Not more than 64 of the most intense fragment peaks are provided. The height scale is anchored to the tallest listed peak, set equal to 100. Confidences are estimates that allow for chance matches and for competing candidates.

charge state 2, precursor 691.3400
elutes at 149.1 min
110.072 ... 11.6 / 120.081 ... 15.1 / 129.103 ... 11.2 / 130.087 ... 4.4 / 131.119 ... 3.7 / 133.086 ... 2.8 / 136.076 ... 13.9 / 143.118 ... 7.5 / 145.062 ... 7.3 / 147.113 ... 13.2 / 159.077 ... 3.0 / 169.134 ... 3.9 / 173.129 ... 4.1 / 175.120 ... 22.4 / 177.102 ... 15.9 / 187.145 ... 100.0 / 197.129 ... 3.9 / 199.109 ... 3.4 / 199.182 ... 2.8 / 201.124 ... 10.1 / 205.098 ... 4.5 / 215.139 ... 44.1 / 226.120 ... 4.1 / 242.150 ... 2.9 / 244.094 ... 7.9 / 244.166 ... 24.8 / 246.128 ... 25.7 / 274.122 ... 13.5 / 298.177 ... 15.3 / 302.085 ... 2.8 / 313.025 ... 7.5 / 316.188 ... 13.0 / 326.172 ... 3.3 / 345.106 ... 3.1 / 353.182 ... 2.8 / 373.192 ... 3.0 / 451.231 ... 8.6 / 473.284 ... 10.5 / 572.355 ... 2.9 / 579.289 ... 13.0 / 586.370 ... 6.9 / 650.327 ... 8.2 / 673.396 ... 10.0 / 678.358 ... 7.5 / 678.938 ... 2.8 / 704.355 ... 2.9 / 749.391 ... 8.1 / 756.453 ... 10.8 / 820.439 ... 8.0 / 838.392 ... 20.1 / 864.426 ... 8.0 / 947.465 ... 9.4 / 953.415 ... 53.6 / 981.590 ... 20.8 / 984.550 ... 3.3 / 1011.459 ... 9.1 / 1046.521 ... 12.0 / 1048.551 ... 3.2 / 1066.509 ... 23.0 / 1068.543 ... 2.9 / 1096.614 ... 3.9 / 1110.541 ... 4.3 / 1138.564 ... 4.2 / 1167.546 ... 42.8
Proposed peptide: TLTIDC[Carbamidomethyl]VQFQ[Deamidated]R, 0.90
PTMs: carbamidomethylation on C6 and deamidation on Q10
Molecular formula: C59H96N16O20S
Intensity explained: 50%
Protein's organism: Homo sapiens
Precursor neutral mass: 1380.665 Da
Order taken from the database: T1-L2, F9-Q10
Explained peaks: a2+ (187.145), y7+ (953.415), b2+ (215.139), y9+ (1167.546), y8+ (1066.509), y1+ (175.120), y6+ (838.392), b3-H2O+ (298.177), F immonium (120.081), b3+ (316.188), y4+ (579.289), y3+ (451.231), y5+ (678.358), b2-H2O+ (197.129)

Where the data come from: The sample originates from Homo sapiens. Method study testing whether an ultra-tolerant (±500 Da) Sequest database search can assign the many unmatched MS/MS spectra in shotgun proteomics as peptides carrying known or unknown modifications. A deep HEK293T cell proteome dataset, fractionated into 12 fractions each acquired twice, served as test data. Sample details: strain: HEK293T; material: cells; method: Q Exactive, data-dependent MS/MS. Digestion was done with trypsin. Fragment ions were generated by HCD.